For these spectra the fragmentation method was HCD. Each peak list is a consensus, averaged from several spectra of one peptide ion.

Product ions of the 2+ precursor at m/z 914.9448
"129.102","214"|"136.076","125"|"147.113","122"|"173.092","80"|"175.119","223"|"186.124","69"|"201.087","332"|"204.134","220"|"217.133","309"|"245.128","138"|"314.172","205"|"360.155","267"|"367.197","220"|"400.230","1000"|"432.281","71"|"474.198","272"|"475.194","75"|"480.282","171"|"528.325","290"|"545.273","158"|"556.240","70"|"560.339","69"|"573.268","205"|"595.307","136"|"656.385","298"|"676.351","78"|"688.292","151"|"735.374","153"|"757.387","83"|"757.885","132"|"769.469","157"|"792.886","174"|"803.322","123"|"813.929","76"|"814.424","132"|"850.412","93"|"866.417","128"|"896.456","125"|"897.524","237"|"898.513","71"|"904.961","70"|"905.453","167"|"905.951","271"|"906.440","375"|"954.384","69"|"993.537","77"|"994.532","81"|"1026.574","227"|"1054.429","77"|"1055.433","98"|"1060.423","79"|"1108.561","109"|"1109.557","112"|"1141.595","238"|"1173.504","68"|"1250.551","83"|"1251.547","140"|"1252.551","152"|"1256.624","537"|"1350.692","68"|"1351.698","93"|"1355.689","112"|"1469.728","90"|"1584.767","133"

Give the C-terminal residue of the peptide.
Arginine [R].

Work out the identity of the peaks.
ion	m/z
y1 +R	175.119
y3 +PQ	400.230
y4 +K	528.325
y5 +Q	656.385
y6 +I	769.469
y7 +Q	897.524
y8 +E	1026.574
y9 +D	1141.595
y10 +D	1256.624
y11 +V	1355.689
y12 +N	1469.728
y12^2	735.374
y13 +D	1584.767
y13^2	792.886
y14^2 +F	866.417
b2 +PF	245.128
b3 +D	360.155
b4 +N	474.198
b5 +V	573.268
b6 +D	688.292
b7 +D	803.322
b9 +EQ	1060.423
b10 +I	1173.504
b5-NH3	556.240
a2	217.133
a5	545.273
precursor-NH3^2	906.440
b4+i	475.194
y7+i	898.513

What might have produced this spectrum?
PFDNVDDEQIQKPQR
How sure: secure, 99%